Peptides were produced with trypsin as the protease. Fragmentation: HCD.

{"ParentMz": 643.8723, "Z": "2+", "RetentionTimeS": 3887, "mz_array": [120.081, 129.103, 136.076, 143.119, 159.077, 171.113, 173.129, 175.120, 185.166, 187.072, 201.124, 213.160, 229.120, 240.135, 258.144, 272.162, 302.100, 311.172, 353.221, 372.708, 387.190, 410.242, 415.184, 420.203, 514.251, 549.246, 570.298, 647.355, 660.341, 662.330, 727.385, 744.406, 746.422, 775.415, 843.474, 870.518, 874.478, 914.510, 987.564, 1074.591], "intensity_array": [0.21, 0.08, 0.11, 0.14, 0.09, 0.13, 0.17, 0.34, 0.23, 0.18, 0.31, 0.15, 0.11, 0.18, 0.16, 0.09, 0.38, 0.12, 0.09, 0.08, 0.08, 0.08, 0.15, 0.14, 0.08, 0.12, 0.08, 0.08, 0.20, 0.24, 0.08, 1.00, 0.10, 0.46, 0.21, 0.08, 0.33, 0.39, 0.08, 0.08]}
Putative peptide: VLSITLPDMGLK
Confidence in the match: 0.90
Modified residues: none | Calculated mass: 1285.7316 Da | Mass error: -1.2 ppm | Matched intensity: 16% | Bonds covered: 4 of 11 | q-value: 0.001 | Order taken from the database: V1-L2, T5-L6, P7-K12
What each peak is:
129.103 y1-H2O
185.166 a2
213.160 b2
660.341 y6
874.478 y8
987.564 y9
1074.591 y10
Probably co-isolated: DADLVILEGMGR, charge 2, m/z 644.83; its peaks: y1 175.120, b2 187.072, b3 302.100, b4 415.184, y4 420.203, b5 514.251, y5 549.246, y6 662.330, y7 775.415